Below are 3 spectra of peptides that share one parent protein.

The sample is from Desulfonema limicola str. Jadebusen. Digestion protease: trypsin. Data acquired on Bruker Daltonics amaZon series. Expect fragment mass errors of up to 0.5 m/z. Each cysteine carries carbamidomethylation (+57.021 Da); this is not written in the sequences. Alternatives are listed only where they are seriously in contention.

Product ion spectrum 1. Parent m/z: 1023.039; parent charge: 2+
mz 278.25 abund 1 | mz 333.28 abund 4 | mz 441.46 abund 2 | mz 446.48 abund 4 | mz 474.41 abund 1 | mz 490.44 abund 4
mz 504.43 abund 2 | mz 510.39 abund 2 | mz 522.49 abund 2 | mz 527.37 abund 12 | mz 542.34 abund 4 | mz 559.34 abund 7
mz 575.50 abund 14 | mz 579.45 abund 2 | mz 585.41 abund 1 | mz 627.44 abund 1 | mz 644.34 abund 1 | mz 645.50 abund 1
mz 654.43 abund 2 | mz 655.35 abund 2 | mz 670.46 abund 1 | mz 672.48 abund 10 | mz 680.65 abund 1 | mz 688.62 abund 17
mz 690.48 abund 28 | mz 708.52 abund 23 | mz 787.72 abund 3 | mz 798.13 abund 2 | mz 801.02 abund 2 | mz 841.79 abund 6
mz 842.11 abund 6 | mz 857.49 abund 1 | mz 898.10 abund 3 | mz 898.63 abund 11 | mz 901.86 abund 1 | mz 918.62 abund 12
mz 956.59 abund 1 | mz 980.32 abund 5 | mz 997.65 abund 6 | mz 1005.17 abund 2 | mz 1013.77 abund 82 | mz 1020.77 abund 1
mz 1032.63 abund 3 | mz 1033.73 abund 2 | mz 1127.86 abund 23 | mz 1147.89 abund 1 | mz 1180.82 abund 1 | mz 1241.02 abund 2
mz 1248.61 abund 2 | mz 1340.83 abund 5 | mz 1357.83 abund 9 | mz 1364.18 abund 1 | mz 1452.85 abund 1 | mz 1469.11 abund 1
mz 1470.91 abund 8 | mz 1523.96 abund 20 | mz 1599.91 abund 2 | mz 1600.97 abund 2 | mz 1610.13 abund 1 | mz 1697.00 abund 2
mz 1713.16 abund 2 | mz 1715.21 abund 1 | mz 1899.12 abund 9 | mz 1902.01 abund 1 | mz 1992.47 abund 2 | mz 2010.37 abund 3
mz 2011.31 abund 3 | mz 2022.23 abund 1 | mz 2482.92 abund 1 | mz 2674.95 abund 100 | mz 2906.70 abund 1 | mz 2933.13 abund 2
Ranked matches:
#1 YSLSAGEPLNPEVIELWK - 0.99
Ion assignments: y2 = 333.28 | y3 = 446.48 | y4 = 575.50 | y5 = 688.62 | y6 = 787.72 | y8 = 1013.77 | y9 = 1127.86 | y13 = 1523.96 | y15^2 = 841.79 | y16^2 = 898.10 | b6 = 579.45 | b7 = 708.52 | b9 = 918.62 | b10 = 1032.63 | b13 = 1357.83 | b14 = 1470.91 | b15 = 1599.91 | b16 = 1713.16 | b17 = 1899.12 | b5-H2O = 504.43 | b7-H2O = 690.48 | b13-NH3 = 1340.83 | b14-H2O = 1452.85 | b10 13C = 1033.73 | b15 13C = 1600.97

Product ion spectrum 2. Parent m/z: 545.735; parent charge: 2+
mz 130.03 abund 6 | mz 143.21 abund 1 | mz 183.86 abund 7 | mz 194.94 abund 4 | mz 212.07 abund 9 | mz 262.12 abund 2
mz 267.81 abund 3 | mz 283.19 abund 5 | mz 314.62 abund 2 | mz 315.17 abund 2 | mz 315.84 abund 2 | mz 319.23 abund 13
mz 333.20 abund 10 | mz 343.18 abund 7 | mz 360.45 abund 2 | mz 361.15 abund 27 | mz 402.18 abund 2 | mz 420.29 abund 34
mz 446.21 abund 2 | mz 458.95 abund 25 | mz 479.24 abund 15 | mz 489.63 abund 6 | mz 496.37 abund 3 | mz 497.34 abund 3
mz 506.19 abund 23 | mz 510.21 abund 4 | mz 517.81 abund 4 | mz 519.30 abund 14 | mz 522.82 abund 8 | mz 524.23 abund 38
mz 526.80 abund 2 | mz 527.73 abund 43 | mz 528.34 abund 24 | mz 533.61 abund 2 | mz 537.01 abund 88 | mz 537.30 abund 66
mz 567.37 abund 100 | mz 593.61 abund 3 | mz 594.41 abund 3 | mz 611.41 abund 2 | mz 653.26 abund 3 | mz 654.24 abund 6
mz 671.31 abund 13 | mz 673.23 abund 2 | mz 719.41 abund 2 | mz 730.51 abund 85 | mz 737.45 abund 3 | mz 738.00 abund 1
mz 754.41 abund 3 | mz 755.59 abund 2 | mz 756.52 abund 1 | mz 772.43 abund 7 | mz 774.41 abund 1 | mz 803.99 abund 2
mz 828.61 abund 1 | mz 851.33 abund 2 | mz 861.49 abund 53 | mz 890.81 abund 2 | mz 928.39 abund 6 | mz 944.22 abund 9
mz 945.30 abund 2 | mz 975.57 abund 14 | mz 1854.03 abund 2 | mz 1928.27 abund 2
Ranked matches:
#1 DNMYFTGDK - 0.99
Ion assignments: y2 = 262.12 | y3 = 319.23 | y4 = 420.29 | y5 = 567.37 | y6 = 730.51 | y7 = 861.49 | y8 = 975.57 | b3 = 361.15 | b4 = 524.23 | b5 = 671.31 | b6 = 772.43 | y1-NH3 = 130.03 | y4-H2O = 402.18 | y8-H2O^2 = 479.24 | b2-H2O = 212.07 | b3-H2O = 343.18 | b4-H2O = 506.19 | b5-H2O = 653.26 | b5-NH3 = 654.24 | b6-H2O = 754.41 | a3 = 333.20 | a4 = 496.37 | precursor-H2O^2 = 537.01 | b6-H2O 13C = 755.59

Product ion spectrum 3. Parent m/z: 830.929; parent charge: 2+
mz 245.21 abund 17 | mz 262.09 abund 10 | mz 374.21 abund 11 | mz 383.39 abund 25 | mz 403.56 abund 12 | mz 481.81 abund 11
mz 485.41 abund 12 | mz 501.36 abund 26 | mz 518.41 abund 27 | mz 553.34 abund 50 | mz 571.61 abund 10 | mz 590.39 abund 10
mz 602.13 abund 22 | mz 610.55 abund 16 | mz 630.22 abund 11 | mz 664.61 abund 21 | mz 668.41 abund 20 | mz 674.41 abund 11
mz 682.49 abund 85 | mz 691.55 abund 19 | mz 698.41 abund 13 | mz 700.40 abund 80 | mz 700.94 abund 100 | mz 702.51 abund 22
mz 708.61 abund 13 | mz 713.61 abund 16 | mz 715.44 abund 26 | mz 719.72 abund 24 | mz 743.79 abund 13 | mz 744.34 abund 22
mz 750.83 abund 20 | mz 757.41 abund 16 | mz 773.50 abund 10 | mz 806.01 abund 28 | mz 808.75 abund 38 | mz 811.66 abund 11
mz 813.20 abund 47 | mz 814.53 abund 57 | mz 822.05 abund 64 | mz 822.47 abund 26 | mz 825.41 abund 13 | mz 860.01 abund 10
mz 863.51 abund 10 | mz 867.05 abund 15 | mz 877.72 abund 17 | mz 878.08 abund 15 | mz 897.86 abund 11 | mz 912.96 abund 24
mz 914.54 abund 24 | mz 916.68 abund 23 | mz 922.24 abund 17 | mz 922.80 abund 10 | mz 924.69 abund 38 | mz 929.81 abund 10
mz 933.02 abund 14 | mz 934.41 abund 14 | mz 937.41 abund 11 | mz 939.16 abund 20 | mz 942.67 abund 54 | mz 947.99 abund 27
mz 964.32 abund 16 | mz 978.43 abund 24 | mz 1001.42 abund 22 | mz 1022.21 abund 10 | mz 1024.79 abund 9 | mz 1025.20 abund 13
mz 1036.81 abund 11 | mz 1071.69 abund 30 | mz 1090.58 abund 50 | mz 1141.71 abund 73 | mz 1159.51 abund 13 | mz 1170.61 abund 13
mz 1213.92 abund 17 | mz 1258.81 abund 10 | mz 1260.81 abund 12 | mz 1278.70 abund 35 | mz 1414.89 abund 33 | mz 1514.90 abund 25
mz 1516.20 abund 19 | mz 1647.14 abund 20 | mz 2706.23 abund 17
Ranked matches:
#1 FNWAAEIFEGLHVK - 0.99
Ion assignments: y3 = 383.39 | y5 = 553.34 | y6 = 682.49 | y8 = 942.67 | y9 = 1071.69 | y11 = 1213.92 | y12^2 = 700.40 | y13^2 = 757.41 | b2 = 262.09 | b5 = 590.39 | b11 = 1278.70 | b12^2 = 708.61 | b13 = 1514.90 | b2-NH3 = 245.21 | b4-H2O = 501.36 | b6-NH3 = 702.51 | b7-H2O = 814.53 | b9-H2O = 1090.58 | b11-H2O = 1260.81 | y12-H2O^2 or a6 = 691.55 | precursor-H2O^2 = 822.05

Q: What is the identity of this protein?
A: AMP binding domains-containing protein (dnl_54330, A0A975GIX6).

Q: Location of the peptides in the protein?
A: FNWAAEIFEGLHVK (42-55), YSLSAGEPLNPEVIELWK (325-342), DNMYFTGDK (434-442).

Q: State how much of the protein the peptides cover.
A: The peptides cover 41 of the 585 residues, i.e. 7%.